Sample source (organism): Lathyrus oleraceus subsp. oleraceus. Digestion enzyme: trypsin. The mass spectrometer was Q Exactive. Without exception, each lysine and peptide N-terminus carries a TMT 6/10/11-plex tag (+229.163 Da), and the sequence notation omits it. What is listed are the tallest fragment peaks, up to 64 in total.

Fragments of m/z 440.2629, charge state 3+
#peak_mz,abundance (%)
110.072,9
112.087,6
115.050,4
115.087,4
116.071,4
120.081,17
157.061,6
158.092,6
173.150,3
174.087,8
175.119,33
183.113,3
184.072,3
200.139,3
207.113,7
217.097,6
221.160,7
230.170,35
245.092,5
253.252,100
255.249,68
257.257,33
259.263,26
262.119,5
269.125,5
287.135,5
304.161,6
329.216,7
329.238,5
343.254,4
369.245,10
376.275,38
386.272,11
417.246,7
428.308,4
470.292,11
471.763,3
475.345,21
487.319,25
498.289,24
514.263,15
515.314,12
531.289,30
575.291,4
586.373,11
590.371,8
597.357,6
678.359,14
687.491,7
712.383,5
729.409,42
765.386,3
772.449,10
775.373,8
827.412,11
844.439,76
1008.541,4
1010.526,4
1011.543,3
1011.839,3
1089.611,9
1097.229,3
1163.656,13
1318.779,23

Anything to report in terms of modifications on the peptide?
Negative.

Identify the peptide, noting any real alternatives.
REVDDVK
Confidence: confident

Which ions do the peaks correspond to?
Imm-R-NH3 at 112.087, intact tag at 230.170, y1 at 376.275, b1 at 386.272, y2 at 475.345, a2 at 487.319, b2-NH3 at 498.289, b2 at 515.314, y3 at 590.371, b3-NH3 at 597.357, b4-NH3 at 712.383, b4 at 729.409, b5-NH3 at 827.412, b5 at 844.439, precursor at 1318.779

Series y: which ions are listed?
y1, y2 and y3.

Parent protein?
Coatomer subunit alpha (KIW84_074219, A0A9D5A062, Pisum sativum), residues 1046 to 1052; the same sequence is also encoded elsewhere (other genes: 1).

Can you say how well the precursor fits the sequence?
m/z calculated: 440.2625. Resulting error: +0.8 ppm.

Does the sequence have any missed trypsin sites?
1: after R1.